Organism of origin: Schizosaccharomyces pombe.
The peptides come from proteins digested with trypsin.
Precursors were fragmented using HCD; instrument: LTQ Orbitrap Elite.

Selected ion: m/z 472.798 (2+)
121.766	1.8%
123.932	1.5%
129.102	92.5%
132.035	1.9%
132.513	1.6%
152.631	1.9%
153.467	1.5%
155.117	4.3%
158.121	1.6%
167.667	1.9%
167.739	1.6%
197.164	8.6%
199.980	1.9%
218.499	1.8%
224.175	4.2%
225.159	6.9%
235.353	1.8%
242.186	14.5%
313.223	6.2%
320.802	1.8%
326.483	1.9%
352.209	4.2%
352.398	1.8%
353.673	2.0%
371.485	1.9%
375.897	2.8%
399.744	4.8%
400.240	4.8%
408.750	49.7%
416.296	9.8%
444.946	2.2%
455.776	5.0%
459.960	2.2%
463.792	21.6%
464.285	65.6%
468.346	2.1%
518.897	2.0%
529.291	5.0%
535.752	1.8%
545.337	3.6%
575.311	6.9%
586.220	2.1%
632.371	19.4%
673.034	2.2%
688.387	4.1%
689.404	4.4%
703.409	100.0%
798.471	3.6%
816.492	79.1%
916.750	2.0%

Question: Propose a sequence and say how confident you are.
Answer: KLASELRK
Confidence in the match: 0.99

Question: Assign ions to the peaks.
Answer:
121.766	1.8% [unknown]
123.932	1.5% [unknown]
129.102	92.5% [y1-H2O]
132.035	1.9% [unknown]
132.513	1.6% [unknown]
152.631	1.9% [unknown]
153.467	1.5% [unknown]
155.117	4.3% [unknown]
158.121	1.6% [unknown]
167.667	1.9% [unknown]
167.739	1.6% [unknown]
197.164	8.6% [unknown]
199.980	1.9% [unknown]
218.499	1.8% [unknown]
224.175	4.2% [b2-H2O]
225.159	6.9% [b2-NH3]
235.353	1.8% [unknown]
242.186	14.5% [b2]
313.223	6.2% [b3]
320.802	1.8% [unknown]
326.483	1.9% [unknown]
352.209	4.2% [y6^2]
352.398	1.8% [unknown]
353.673	2.0% [unknown]
371.485	1.9% [unknown]
375.897	2.8% [unknown]
399.744	4.8% [b7^2]
400.240	4.8% [y7-NH3^2]
408.750	49.7% [y7^2]
416.296	9.8% [y3]
444.946	2.2% [unknown]
455.776	5.0% [unknown]
459.960	2.2% [unknown]
463.792	21.6% [prec-H2O^2]
464.285	65.6% [prec-NH3^2]
468.346	2.1% [unknown]
518.897	2.0% [unknown]
529.291	5.0% [b5]
535.752	1.8% [unknown]
545.337	3.6% [y4]
575.311	6.9% [unknown]
586.220	2.1% [unknown]
632.371	19.4% [y5]
673.034	2.2% [unknown]
688.387	4.1% [unknown]
689.404	4.4% [unknown]
703.409	100.0% [y6]
798.471	3.6% [unknown]
816.492	79.1% [y7]
916.750	2.0% [unknown]

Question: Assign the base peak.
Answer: At m/z 703.409 the ion is y6, which denotes the last 6 residues (ASELRK), charge 1+.

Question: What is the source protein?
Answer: Pre-mRNA-splicing factor ATP-dependent RNA helicase-like protein cdc28 (cdc28, Q10752), residues 230 to 237.